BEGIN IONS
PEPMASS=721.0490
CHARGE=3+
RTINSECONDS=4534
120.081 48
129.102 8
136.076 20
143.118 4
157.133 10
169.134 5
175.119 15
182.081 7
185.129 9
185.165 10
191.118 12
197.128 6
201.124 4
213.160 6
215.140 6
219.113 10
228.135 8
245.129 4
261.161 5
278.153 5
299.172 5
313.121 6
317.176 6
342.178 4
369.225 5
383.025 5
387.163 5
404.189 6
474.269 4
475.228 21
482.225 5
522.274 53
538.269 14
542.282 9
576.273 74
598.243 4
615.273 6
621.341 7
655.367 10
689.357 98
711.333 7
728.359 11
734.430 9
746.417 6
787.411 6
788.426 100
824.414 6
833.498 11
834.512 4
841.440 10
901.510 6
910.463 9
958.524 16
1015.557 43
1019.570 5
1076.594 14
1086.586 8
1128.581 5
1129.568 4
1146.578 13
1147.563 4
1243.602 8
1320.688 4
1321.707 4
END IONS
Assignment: ASDNLNLLSFAGGIVITANDR
Reliability: 99%
Other contenders: -
PTMs: none
Formula: C93H153N27O32
Precursor error: +3.5 ppm
Share of listed intensity explained: 68%
Bonds covered: 13 of 20
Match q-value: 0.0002
Neutral mass: 2160.125 Da
Termini: one end was not made by the enzyme
What each peak is:
175.119 → y1 +R
404.189 → y3 +ND
475.228 → y4 +A
576.273 → y5 +T
689.357 → y6 +I
788.426 → y7 +V
901.510 → y8 +I
958.524 → y9 +G
1015.557 → y10 +G
1086.586 → y11 +A
1320.688 → y13 +SF
615.273 → b6
728.359 → b7 +L
841.440 → b8 +L
1146.578 → b11 +SFA
387.163 → y3-NH3
598.243 → b6-NH3
711.333 → b7-NH3
824.414 → b8-NH3
910.463 → b9-H2O
1243.602 → b13-NH3
185.165 → int(IV-CO)
191.118 → int(FA-CO)
197.128 → int(IT-H2O)
201.124 → int(LS)
213.160 → int(IV)
215.140 → int(IT)
219.113 → int(FA)
228.135 → int(NL)
299.172 → int(AGGI)
342.178 → int(NLN)
120.081 → Imm-F

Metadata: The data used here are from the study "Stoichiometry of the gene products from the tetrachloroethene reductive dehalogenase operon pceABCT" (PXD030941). Digestion protease: trypsin. MS/MS acquired on Orbitrap Exploris 480.